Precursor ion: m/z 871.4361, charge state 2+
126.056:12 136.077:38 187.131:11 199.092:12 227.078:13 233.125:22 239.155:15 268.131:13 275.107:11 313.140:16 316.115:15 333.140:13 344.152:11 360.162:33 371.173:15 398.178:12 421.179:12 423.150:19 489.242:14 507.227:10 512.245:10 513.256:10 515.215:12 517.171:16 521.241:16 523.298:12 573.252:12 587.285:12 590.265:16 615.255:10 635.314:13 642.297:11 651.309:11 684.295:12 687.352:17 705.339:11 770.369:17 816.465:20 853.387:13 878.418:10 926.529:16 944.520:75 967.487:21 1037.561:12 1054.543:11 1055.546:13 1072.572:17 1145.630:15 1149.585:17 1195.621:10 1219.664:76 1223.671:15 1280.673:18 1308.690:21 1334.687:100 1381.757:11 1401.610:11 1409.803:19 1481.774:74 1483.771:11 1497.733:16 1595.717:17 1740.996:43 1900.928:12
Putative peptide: YPFDFQGARIITGQE, 0.99
Modified residues: none; Matched intensity: 47%; Bonds covered: 9 of 14; Protein match: Ectonucleoside triphosphate diphosphohydrolase 1 (ENTPD1, P49961); Protein positions: 159-173; Taxon: Homo sapiens; Measured neutral mass: 1740.858 Da; Stretches of unproven order: Y1-P2, G7-A8, R9-I10, G13-E15
Ion assignments:
* 1334.687 = y12
* 1219.664 = y11
* 944.520 = y9
* 1481.774 = y13
* 136.077 = immonium Y
* 360.162 = PFD internal
* 233.125 = a2
* 1308.690 = b11
* 816.465 = y7
* 1072.572 = y10
* 926.529 = y9-H2O
* 316.115 = y3-NH3
* 333.140 = y3
* 1055.546 = y10-NH3
* 1054.543 = y10-H2O
* 705.339 = b12 2+
* 1195.621 = b10
* 507.227 = PFDF internal

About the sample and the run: Biological source: Homo sapiens. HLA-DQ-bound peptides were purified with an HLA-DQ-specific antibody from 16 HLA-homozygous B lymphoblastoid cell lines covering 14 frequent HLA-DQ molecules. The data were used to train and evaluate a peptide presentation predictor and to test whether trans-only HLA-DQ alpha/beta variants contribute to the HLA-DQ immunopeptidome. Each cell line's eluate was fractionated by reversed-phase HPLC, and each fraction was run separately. Sample details: run type: fraction series; strain: IHW09075; material: HLA-homozygous B lymphoblastoid cells; medium: RPMI with 15% fetal bovine serum and sodium pyruvate; extract: HLA-DQ-bound peptides (SPVL3 antibody affinity eluate); fraction: RP-HPLC fraction 23. Enzyme field: none; sample not digested. Note that the instrument was TripleTOF 5600.